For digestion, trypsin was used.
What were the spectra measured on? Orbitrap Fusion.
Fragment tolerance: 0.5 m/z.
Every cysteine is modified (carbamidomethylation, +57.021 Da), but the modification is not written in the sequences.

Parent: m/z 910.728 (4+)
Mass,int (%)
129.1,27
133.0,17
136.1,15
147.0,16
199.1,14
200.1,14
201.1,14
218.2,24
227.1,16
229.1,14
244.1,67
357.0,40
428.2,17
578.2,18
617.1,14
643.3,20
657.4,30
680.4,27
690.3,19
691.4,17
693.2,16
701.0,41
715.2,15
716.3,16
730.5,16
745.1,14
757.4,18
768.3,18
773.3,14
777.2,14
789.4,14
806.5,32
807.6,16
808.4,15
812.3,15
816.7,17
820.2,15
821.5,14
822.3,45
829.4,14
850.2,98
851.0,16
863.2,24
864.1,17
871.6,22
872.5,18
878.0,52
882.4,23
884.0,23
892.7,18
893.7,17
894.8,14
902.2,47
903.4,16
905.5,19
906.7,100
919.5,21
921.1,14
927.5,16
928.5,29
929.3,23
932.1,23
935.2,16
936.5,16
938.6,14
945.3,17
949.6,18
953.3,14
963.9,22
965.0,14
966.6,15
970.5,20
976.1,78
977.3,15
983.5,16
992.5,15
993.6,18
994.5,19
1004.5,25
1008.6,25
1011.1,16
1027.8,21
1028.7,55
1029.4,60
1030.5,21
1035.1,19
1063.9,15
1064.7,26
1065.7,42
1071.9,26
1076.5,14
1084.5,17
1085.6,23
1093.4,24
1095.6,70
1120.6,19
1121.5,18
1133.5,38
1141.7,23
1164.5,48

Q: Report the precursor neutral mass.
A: The value is 3638.883 Da, the product of (m/z − 1.00728) and 4.

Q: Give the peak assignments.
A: 147.0 y1 +K | 218.2 y2 +A | 715.2 y7 | 829.4 y8 +N | 992.5 y9 +Y | 949.6 y17(2+) | 1120.6 y20(2+) +ITQ | 1164.5 y21(2+) +S | 822.3 y22(3+) +H | 1095.6 y29(3+) | 244.1 b2 +DQ | 357.0 b3 +L | 428.2 b4 +A | 693.2 b6 +QH | 806.5 b7 +L | 657.4 b11(2+) | 701.0 b12(2+) +S | 757.4 b13(2+) +I | 928.5 b16(2+) +TQI | 963.9 b17(2+) +A | 1084.5 b19(2+) +QI | 850.2 b22(3+) +LHE | 976.1 b25(3+) +TYN | 129.1 y1-H2O | 789.4 b7-NH3 | 136.1 immonium Y | 807.6 b7+i

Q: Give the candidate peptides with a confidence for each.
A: DQLAQHLNQQHSITQIAQILHETYNPLSSIAK (99%)

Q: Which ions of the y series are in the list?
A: y1, y2, y7, y8, y9, y17, y20, y21, y22 and y29.